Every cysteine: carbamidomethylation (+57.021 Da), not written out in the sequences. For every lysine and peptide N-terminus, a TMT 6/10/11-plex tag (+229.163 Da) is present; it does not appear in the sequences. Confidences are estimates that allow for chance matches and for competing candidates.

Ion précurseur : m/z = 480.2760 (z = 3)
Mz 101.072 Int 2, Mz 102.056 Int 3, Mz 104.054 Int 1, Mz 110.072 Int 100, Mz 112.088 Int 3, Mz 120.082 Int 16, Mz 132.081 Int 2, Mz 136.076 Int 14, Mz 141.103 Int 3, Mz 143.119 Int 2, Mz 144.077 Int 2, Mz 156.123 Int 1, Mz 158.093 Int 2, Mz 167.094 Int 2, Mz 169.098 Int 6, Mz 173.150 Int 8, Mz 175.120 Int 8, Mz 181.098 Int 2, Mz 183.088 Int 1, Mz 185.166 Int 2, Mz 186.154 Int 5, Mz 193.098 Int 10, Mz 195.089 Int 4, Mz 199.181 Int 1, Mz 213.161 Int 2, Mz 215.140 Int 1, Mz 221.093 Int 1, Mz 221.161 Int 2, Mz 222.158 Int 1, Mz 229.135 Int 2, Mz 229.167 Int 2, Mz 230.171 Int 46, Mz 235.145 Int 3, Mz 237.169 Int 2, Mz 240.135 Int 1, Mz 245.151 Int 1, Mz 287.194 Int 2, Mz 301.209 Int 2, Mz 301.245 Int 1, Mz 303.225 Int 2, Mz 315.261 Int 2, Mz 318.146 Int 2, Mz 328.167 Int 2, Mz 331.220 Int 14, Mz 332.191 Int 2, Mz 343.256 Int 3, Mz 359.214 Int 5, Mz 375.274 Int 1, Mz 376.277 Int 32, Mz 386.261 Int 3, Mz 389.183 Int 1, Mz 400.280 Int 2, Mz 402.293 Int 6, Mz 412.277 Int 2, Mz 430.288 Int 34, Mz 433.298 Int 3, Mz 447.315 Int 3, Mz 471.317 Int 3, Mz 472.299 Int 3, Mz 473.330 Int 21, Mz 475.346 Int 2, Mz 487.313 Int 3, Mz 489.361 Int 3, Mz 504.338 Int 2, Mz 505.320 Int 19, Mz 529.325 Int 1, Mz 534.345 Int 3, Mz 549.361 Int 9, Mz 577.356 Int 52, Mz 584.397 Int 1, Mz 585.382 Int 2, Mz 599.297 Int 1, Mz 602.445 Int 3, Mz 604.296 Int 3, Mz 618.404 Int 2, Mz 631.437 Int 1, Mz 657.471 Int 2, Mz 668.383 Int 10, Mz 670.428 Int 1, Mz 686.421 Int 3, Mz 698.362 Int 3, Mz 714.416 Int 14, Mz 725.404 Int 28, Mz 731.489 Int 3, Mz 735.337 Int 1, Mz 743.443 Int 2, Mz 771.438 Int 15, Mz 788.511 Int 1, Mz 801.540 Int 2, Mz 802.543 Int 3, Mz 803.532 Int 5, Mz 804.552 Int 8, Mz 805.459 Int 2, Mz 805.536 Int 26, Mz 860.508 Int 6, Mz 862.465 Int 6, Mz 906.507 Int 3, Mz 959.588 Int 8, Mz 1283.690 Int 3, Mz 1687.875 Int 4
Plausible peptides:
- TVFHGYEK | 0.99
Modifications: only the fixed ones; Error: +2.8 ppm; Explained intensity: 66%; Cleavages seen: 7 of 7; Observed mass: 1437.806 Da; Order not shown by the fragments: none
Peak annotations:
376.277,y1+
505.320,y2+
668.383,y3+
725.404,y4+
862.465,y5+
331.220,b1+
430.288,b2+
577.356,b3+
714.416,b4+
771.438,b5+
487.313,y2-H2O+
412.277,b2-H2O+
303.225,a1+
402.293,a2+
549.361,a3+
686.421,a4+
743.443,a5+
167.094,internal-HG-CO
193.098,internal-GY-CO
195.089,internal-HG
221.093,internal-GY
102.056,immonium E
110.072,immonium H
120.082,immonium F
136.076,immonium Y
230.171,cleaved tag

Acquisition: Organism: Cupriavidus necator H16. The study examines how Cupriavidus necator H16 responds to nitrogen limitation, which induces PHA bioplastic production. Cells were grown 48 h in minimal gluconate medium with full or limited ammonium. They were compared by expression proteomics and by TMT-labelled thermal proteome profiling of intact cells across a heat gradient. Sample conditions: strain: H16; material: cells. The proteins had been digested by trypsin. MS/MS acquired on Q Exactive. The peak lists were processed by MaxQuant, which moves fragments of known charge to their 1+ m/z.